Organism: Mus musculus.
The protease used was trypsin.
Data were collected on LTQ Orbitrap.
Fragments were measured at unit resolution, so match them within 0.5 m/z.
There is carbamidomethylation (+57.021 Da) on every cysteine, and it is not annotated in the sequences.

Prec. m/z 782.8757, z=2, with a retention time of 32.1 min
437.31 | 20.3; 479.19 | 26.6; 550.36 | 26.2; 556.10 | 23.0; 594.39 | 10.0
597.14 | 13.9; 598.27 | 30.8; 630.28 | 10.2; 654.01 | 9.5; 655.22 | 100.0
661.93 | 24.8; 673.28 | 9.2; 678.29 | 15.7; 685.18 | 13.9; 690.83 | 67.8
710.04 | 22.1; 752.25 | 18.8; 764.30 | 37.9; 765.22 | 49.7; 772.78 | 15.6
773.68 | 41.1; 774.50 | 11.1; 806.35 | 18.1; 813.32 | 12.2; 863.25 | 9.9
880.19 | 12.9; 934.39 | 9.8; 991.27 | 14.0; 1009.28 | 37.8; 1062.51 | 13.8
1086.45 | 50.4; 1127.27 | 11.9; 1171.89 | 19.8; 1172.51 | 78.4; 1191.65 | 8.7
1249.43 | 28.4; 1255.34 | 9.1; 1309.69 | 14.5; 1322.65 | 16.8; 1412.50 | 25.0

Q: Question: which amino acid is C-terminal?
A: K (lysine).

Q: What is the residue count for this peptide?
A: Length: 13 residues.

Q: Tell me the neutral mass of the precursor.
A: It comes to 1563.737 Da, via (m/z − 1.00728) × 2.

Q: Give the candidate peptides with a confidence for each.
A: {"AIAHYEQSADYYK[Label:13C(6)]": "almost certain"}

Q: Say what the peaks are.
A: 479.19 is y3 | 556.10 is b5 | 594.39 is y4 | 655.22 is y10++ | 685.18 is b6 | 690.83 is y11++ | 752.25 is y6 | 773.68 is p-H2O++ | 813.32 is b7 | 863.25 is y7-NH3 | 880.19 is y7 | 991.27 is y8-H2O | 1009.28 is y8 | 1086.45 is b10 | 1172.51 is y9 | 1249.43 is b11 | 1309.69 is y10 | 1412.50 is b12

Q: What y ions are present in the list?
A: y3, y4, y6, y7, y8, y9, y10 and y11.

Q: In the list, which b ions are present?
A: b5, b6, b7, b10, b11 and b12.

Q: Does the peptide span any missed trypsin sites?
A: The peptide contains none.